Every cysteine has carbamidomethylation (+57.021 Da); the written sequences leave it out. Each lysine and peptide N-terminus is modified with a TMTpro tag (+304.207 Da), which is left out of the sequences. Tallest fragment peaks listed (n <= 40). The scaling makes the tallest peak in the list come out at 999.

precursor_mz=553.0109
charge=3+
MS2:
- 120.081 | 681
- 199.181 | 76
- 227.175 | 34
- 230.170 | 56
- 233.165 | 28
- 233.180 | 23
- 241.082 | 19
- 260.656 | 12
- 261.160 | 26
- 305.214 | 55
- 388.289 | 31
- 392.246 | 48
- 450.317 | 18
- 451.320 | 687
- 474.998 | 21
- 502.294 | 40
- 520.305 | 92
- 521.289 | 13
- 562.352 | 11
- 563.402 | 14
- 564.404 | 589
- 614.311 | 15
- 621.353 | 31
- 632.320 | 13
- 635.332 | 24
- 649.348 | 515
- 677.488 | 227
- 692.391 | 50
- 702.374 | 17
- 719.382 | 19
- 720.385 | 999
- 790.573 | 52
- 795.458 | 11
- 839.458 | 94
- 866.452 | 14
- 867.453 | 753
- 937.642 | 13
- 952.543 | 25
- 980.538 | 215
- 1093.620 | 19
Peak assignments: immonium F 120.081; int. LL-CO 199.181; int. LL 227.175; int. FL-CO 233.165; int. FL 261.160; tag ion 305.214; b(1)+ 392.246; y(1)+ 451.320; b(2)-H2O+ 502.294; b(2)+ 520.305; y(2)+ 564.404; a(3)+ 621.353; b(3)-NH3+ 632.320; b(3)+ 649.348; y(3)+ 677.488; a(4)+ 692.391; b(4)-H2O+ 702.374; b(4)+ 720.385; y(4)+ 790.573; a(5)+ 839.458; b(5)+ 867.453; y(5)+ 937.642; a(6)+ 952.543; b(6)+ 980.538; b(7)+ 1093.620
Match: SQEAFLLLK - firm, 99%
Chemical formula: C65[13C]14H131N13[15N]4O20; Share of listed intensity explained: 95%; Bonds covered: 8 of 8

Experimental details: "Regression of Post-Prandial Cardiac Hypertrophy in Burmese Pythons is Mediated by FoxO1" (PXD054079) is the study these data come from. The sample was prepared from Python bivittatus. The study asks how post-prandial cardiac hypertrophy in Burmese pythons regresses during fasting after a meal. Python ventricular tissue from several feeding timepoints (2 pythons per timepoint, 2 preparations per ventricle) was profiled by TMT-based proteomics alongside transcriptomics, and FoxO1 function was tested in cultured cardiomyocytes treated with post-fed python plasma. The sample: material: heart ventricle tissue; mixed: pooled feeding timepoints (TMT multiplex). Digestion was done with trypsin. Spectra were acquired on Q Exactive HF-X. Where isotope peaks gave a fragment's charge, it was converted to its singly charged m/z.